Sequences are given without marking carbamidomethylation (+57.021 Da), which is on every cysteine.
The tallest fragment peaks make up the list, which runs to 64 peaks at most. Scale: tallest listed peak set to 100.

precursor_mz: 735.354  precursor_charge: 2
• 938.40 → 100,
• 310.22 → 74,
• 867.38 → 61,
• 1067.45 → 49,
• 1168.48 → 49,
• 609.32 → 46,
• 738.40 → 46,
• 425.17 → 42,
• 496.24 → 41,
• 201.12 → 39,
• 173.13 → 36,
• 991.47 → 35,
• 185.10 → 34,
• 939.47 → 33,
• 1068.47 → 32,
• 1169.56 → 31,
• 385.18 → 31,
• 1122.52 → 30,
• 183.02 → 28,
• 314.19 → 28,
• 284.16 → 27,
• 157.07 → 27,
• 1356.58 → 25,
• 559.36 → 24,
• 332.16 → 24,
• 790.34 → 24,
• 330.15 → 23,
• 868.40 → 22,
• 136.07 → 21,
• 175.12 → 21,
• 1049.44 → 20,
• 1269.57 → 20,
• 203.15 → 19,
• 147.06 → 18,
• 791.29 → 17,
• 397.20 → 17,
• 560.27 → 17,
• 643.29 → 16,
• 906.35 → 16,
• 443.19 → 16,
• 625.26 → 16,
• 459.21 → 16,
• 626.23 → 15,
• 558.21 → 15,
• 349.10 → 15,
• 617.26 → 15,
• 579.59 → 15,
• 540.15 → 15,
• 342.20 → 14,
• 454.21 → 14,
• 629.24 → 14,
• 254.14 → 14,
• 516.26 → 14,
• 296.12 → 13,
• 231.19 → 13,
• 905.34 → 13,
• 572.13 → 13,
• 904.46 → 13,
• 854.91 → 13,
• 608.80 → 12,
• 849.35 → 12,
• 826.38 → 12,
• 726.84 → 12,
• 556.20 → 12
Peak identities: y1+ +K (147.06) | y2+ +Y (310.22) | y3+ +D (425.17) | y4+ +A (496.24) | y5+ +L (609.32) | y6+ +E (738.40) | y7+ +E (867.38) | y8+ +A (938.40) | y9+ +E (1067.45) | y10+ +T (1168.48) | y11+ +T (1269.57) | y12+ +S (1356.58) | b2+ +LS (201.12) | y7-H2O+ (849.35) | y9-H2O+ (1049.44) | b2-H2O+ (183.02) | b3-H2O+ (284.16) | b4-H2O+ (385.18) | a2+ (173.13) | Y immonium (136.07) | y7+ isotope (868.40) | y8+ isotope (939.47) | y9+ isotope (1068.47) | y10+ isotope (1169.56)
Sequence: LSTTEAEELADYK
P(correct): 0.99
Molecular formula: C63H100N14O26; Calculated mass: 1468.6933 Da; Share of listed intensity explained: 56%; Bond coverage: 12 of 12; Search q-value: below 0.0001; Species: Trichodesmium erythraeum

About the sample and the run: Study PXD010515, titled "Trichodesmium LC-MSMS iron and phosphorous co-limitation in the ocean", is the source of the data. The sample was prepared from Trichodesmium erythraeum IMS101. Sample details: strain: IMS101. Proteins were subjected to digestion with trypsin. These spectra were measured on Orbitrap Fusion. Expect fragment mass errors of up to 0.5 m/z.